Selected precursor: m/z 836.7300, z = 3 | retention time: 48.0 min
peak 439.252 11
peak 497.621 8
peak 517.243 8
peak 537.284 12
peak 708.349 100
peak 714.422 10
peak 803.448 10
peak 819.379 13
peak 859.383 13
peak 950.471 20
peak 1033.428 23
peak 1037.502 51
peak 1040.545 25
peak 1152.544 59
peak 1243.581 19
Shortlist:
1. SGVFGSYDYGPLLDSLEGNTGFGR - highly likely
Modified residues: none | Calculated monoisotopic mass: 2507.1605 Da | Precursor mass error: +3.1 ppm | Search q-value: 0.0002
Assigned peaks:
y5	537.284
y7	708.349
y9	950.471
y10	1037.502
y11	1152.544
b10	1033.428
b12	1243.581
y8-H2O	819.379
b6-H2O	517.243

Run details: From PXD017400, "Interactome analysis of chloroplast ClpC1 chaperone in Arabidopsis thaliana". Sample species: Arabidopsis thaliana. Sample conditions: material: rosette leaf, StrepTactin affinity eluate. Digestion protease: trypsin. Instrument for these spectra: Q Exactive.